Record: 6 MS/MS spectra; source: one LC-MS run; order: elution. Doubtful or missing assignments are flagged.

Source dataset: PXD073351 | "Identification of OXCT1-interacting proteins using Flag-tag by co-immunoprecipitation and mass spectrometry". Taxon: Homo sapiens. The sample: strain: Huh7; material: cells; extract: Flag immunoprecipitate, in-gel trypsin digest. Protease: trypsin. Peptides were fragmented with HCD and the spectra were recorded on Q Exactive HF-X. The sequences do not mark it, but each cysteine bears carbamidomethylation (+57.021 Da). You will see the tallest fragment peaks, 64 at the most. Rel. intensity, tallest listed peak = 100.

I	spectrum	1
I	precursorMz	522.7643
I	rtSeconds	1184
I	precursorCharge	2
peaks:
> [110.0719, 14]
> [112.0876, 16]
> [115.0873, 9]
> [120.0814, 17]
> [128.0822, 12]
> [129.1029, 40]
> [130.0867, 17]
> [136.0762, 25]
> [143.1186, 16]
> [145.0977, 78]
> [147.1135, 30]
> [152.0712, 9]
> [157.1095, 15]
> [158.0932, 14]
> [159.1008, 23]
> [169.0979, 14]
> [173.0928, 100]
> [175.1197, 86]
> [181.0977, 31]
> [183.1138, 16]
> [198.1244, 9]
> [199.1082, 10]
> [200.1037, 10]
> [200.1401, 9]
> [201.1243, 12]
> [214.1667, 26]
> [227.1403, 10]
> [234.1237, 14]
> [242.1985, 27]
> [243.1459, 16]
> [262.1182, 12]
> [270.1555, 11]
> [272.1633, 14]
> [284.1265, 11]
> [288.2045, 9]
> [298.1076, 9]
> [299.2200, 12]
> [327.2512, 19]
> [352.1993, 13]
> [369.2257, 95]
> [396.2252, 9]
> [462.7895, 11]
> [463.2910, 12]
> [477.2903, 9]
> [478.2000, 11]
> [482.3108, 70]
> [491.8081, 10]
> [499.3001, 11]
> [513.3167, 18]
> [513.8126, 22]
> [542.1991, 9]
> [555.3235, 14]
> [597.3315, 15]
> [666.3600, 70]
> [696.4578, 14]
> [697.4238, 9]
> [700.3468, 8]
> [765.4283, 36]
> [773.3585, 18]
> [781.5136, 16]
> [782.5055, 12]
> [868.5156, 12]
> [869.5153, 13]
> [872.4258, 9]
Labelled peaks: -
Proposed peptides: no peptide assigned

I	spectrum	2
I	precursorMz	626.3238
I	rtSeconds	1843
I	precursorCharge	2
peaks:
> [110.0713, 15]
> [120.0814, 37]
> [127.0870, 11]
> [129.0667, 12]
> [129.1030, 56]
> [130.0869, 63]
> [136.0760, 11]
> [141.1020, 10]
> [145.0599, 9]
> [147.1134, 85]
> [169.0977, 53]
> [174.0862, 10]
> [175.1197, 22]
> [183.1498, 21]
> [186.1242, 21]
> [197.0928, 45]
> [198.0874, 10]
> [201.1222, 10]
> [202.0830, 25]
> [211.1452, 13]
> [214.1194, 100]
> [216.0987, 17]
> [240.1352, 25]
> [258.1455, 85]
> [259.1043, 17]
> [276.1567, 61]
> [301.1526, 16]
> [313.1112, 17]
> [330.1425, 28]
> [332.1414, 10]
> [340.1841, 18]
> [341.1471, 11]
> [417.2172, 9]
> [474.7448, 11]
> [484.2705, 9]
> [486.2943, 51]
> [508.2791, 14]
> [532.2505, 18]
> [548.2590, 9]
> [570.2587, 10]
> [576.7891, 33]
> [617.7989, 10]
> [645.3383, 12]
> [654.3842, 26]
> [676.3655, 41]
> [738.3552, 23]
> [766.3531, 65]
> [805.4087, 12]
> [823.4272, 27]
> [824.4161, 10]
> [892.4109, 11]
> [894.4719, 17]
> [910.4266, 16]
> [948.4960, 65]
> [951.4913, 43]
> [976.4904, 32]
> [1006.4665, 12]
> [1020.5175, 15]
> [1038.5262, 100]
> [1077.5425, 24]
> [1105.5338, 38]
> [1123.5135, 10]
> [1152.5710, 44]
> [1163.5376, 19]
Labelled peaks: -
Proposed peptides: unidentified

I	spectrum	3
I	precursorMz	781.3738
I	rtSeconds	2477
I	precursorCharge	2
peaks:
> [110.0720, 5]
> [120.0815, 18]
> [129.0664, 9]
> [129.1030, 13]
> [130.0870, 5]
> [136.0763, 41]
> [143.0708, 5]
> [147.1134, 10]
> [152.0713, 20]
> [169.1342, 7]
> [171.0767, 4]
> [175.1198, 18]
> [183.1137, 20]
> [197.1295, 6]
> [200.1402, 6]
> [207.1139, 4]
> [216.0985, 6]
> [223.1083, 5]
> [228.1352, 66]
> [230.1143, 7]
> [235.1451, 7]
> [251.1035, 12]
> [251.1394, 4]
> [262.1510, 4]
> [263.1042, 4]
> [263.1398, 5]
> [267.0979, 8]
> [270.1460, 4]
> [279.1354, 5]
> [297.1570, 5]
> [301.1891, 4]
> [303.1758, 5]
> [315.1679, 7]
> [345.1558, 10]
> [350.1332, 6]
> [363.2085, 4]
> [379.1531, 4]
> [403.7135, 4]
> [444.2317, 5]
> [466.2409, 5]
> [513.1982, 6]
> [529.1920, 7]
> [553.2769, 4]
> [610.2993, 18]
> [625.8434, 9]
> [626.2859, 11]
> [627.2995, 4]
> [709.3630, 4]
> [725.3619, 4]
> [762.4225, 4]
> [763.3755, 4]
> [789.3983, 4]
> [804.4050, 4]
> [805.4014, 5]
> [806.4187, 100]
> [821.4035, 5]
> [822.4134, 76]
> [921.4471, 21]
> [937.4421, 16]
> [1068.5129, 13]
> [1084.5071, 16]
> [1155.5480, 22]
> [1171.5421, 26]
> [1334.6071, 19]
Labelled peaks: y1 175.1198, y2 303.1758, y3 466.2409, y4 553.2769, y5 610.2993, y6 709.3630, y7 822.4134, y8 937.4421, y9 1084.5071, y10 1171.5421, y11 1334.6071, b2 129.0664, b3 228.1352, y7-H2O 804.4050, a3 200.1402, internal YS-CO 223.1083, internal VY-CO 235.1451, internal YS 251.1035, internal FD 263.1042, internal VY 263.1398, internal P(+15.99)VG 270.1460, internal SFD 350.1332, internal YSFD 513.1982, Imm-F 120.0815, Imm-Y 136.0763
Proposed peptides:
1. GAVYSFDP(+15.99)VGSYQR [leaning]

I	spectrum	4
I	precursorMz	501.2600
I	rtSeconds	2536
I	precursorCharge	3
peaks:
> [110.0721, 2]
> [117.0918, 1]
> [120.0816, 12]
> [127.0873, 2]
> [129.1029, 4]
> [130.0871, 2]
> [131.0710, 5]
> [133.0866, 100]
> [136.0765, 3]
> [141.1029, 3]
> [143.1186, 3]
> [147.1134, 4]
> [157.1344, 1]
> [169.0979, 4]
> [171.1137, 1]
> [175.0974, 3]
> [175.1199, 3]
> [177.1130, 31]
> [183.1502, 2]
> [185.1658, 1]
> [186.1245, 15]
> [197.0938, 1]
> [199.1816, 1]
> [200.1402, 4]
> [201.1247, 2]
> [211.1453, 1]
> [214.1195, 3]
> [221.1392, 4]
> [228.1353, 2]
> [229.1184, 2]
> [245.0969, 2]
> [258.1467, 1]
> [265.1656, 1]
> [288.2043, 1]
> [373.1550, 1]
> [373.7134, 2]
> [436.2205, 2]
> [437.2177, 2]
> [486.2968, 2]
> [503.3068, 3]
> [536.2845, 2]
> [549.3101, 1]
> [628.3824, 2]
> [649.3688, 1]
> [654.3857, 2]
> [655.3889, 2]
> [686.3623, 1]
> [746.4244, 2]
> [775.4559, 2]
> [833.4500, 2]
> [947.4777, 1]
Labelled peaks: y1 147.1134, y2++ 175.0974, y3 436.2205, y4 549.3101, y5 686.3623, y7 947.4777, b2 214.1195, y1-H2O 129.1029, y1-NH3 130.0871, b2-NH3 197.0938, a2 186.1245, Imm-H 110.0721, Imm-F 120.0816
Proposed peptides:
1. NVNVQNFHISW(+15.99)K [leaning]

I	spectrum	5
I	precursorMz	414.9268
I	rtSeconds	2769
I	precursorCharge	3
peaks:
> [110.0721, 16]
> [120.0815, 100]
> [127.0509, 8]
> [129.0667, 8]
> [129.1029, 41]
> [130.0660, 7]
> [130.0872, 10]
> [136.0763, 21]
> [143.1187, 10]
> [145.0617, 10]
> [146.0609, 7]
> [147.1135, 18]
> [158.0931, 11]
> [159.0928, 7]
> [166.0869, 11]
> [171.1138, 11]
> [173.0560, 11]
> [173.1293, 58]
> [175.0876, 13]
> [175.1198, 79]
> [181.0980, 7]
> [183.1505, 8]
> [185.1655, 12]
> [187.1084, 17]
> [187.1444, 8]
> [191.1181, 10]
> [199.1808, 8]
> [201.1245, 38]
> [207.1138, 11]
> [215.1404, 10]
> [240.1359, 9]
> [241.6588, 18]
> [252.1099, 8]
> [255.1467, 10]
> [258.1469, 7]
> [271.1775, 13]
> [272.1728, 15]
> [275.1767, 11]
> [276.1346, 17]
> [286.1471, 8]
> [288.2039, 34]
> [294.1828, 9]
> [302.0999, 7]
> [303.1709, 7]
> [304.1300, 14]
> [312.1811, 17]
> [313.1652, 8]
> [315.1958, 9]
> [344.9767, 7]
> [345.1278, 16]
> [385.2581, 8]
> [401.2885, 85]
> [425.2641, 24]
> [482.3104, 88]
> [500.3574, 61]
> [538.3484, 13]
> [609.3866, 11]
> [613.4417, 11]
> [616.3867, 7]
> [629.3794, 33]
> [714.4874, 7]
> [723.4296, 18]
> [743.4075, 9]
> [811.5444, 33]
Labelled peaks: y1 175.1198, y2 288.2039, y3 401.2885, y4 500.3574, y5 613.4417, y6 714.4874, y7 811.5444, b2 304.1300, b6 743.4075, y1-NH3 158.0931, y2-NH3 271.1775, a2 276.1346, Imm-W 159.0928
Proposed peptides:
1. TW(+15.99)KPTLVILR [leaning]

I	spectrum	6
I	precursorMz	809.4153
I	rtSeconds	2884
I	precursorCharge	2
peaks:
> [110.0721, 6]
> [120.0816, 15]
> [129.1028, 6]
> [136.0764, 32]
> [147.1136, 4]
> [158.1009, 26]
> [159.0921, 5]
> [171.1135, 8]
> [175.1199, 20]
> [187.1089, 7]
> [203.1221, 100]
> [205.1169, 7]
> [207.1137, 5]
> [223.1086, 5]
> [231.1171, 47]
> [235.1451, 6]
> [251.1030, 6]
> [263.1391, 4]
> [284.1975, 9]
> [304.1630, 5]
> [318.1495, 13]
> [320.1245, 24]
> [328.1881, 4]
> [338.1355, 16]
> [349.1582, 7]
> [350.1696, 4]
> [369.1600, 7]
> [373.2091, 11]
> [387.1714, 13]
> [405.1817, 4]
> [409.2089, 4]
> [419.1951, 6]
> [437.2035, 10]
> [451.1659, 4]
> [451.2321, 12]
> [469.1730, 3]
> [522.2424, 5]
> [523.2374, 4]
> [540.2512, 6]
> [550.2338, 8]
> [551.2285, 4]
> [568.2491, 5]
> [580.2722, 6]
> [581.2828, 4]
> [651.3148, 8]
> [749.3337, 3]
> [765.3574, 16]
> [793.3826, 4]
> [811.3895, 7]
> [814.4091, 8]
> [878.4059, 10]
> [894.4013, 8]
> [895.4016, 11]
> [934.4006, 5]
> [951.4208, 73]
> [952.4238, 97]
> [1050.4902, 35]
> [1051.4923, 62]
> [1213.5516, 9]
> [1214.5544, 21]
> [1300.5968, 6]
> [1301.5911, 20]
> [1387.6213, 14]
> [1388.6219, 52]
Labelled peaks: y1 175.1199, y7 765.3574, y8 878.4059, b2 171.1135, b3 284.1975
Proposed peptides:
1. AVLVDLEP(+15.99)GTMDSVR [doubtful]